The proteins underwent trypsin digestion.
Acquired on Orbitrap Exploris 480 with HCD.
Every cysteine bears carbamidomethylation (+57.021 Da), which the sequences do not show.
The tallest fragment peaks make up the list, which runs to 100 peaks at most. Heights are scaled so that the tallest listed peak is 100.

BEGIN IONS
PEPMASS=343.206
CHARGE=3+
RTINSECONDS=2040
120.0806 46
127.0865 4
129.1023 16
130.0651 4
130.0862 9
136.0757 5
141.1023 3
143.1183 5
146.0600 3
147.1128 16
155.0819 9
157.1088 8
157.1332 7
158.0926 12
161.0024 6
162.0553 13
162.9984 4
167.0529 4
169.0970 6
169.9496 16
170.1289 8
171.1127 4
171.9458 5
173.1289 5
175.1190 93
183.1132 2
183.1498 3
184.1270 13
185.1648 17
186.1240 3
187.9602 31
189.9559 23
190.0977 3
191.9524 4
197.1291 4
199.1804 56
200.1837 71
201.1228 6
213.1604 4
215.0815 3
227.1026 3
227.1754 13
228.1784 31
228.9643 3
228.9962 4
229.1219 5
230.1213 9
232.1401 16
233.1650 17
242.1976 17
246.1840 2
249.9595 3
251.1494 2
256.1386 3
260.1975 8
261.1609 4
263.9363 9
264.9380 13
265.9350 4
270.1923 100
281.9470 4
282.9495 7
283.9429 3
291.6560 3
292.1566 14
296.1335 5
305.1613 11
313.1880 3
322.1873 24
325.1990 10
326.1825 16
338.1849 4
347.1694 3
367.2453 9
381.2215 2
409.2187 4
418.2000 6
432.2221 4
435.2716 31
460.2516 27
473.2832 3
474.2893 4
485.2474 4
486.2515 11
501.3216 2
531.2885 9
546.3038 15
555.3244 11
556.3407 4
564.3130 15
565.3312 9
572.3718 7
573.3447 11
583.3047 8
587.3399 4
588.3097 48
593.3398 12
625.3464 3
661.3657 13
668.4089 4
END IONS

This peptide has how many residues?
The peptide is 8 residues long.

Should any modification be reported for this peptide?
No modification to report.

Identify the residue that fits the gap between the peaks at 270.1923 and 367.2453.
The difference is 97.0530, which corresponds to proline (P), residue mass 97.0528.

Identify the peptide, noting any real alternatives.
RLPPEIFR (confidence 0.99)

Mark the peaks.
m/z 175.1190: y1+
m/z 322.1873: y2+
m/z 435.2716: y3+
m/z 564.3130: y4+
m/z 661.3657: y5+
m/z 270.1923: b2+
m/z 367.2453: b3+
m/z 184.1270: b3++
m/z 593.3398: b5+
m/z 157.1088: y1-H2O+
m/z 158.0926: y1-NH3+
m/z 305.1613: y2-NH3+
m/z 546.3038: y4-H2O+
m/z 127.0865: b2-NH3++
m/z 242.1976: a2+
m/z 120.0806: immonium F

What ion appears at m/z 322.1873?
Assignment for m/z 322.1873: y2+, i.e. the last 2 residues (FR), charge 1+.